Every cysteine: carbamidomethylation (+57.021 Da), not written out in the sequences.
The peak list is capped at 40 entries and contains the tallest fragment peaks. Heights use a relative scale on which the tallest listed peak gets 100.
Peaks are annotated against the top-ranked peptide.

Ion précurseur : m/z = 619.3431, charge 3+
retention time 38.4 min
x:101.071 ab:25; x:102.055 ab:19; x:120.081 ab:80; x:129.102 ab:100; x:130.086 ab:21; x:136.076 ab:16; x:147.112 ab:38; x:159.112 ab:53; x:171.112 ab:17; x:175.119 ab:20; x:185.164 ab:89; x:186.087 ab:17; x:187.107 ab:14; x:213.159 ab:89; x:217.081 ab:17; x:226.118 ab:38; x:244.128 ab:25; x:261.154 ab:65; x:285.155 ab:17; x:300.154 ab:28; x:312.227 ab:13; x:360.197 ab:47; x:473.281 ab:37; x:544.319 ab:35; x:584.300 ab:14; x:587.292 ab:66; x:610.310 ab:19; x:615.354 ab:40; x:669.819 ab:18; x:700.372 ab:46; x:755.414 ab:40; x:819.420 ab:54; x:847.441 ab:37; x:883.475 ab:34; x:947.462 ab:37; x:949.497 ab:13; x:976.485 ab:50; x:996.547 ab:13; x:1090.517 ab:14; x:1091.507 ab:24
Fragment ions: 175.12 -> y_1, 360.20 -> y_3, 473.28 -> y_4, 544.32 -> y_5, 615.35 -> y_6, 819.42 -> y_8, 947.46 -> y_9, 213.16 -> b_2, 312.23 -> b_3, 755.41 -> y_8-CH4SO, 883.48 -> y_9-CH4SO, 185.16 -> a_2, 285.16 -> int(VNA), 300.15 -> int(VAE), 101.07 -> Q immonium, 102.06 -> E immonium
Call: VLVAEVNALQGM(ox)AAIGQR
ID confidence: very high, 99%
Modified residues: oxidation on M12 | Formula: C79H138N24O25S | Calculated monoisotopic mass: 1854.9986 Da | Precursor error: +4.8 ppm | Backbone bonds with an ion: 9 of 17 | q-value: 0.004 | Organism: Homo sapiens | Measured neutral mass: 1855.007 Da

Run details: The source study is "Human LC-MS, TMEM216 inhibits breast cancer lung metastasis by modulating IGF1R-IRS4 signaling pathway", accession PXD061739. The specimen is from Homo sapiens. Anti-Flag affinity purification from Flag-TMEM216 293FT cell extracts, SDS-PAGE with Coomassie staining, band excision, trypsin digestion, nanoLC-MS/MS on Q Exactive, MASCOT search. Conditions of this sample: strain: 293FT; material: cells; genotype: Flag-TMEM216 expression; treatment: Flag pull-down, bait TMEM216; extract: anti-Flag affinity eluate, SDS-PAGE gel band. Digest: trypsin. Acquired on Q Exactive with HCD.